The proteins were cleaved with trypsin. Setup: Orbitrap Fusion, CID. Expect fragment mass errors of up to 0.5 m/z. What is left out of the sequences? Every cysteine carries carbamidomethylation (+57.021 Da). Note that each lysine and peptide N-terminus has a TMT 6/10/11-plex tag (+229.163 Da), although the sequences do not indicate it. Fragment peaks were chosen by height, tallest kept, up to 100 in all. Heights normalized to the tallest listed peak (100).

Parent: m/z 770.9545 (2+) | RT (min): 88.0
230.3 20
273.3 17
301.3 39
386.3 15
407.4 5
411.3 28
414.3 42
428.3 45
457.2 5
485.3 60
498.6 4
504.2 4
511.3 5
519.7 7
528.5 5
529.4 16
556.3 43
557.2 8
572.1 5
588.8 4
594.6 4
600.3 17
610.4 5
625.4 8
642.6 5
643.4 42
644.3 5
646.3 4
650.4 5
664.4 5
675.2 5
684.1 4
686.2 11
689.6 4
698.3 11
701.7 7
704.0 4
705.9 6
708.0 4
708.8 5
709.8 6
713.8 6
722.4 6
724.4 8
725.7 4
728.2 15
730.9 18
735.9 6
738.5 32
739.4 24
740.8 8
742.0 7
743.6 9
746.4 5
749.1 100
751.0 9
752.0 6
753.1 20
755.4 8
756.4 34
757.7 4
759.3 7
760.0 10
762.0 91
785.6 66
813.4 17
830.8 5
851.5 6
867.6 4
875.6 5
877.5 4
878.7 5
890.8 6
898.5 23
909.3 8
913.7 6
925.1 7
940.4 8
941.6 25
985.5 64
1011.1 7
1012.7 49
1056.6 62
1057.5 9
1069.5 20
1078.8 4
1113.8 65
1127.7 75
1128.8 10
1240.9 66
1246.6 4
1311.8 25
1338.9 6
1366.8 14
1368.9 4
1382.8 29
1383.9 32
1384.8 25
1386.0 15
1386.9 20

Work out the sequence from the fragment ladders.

At charge 2+, a precursor m/z of 770.9545 gives a neutral mass of 1539.894 Da.

Start at 19.018 (water plus a proton) and follow the y series from the C-terminus:
y ion 428.3: +409.3 = a gap, left open
y ion 529.4: +101.1 = T
y ion 600.3: +70.9 = A
y ion 728.2: +127.9 = Q
y ion 785.6: +57.4 = G
y ion 898.5: +112.9 = L/I
y ion 985.5: +87.0 = S
y ion 1056.6: +71.1 = A
y ion 1127.7: +71.1 = A
y ion 1240.9: +113.2 = L/I
Final y -> MH+: 300.0 = A with the terminal +229.16

For the b series, read from the N-terminus and start from a proton (1.007):
b1 301.3: +300.3 = A with the terminal +229.16
b2 414.3: +113.0 = L/I
b3 485.3: +71.0 = A
b4 556.3: +71.0 = A
b5 643.4: +87.1 = S
b6 756.4: +113.0 = L/I
b7 813.4: +57.0 = G
b8 941.6: +128.2 = Q
b9 1012.7: +71.1 = A
b10 1113.8: +101.1 = T
b ion 1366.8: +253.0 = possibly P + R
What is left from the last b ion to MH+ less water: 156.1 = R

These singly charged ions give only part of the sequence: ALAASLGQAT<253.0>R. L stands for leucine or isoleucine, which have the same mass.

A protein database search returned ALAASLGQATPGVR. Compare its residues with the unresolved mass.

- PGV: calculated 253.143, observed 253.0
Its calculated mass is 1539.894 Da, and the precursor gives 1539.894.

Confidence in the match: 99%
Assigned peaks: 273.3 (a1), 301.3 (b1), 386.3 (a2), 411.3 (y4-NH3), 414.3 (b2), 428.3 (y4), 457.2 (a3), 485.3 (b3), 511.3 (y5-H2O), 528.5 (a4), 529.4 (y5), 556.3 (b4), 557.2 (b4 iso1), 600.3 (y6), 625.4 (b5-H2O), 643.4 (b5), 644.3 (b5 iso1), 728.2 (y7), 738.5 (b6-H2O), 756.4 (b6), 762.0 (p-H2O 2+), 785.6 (y8), 813.4 (b7), 898.5 (y9), 941.6 (b8), 985.5 (y10), 1012.7 (b9), 1056.6 (y11), 1057.5 (y11 iso1), 1113.8 (b10), 1127.7 (y12), 1128.8 (y12 iso1), 1240.9 (y13), 1366.8 (b13)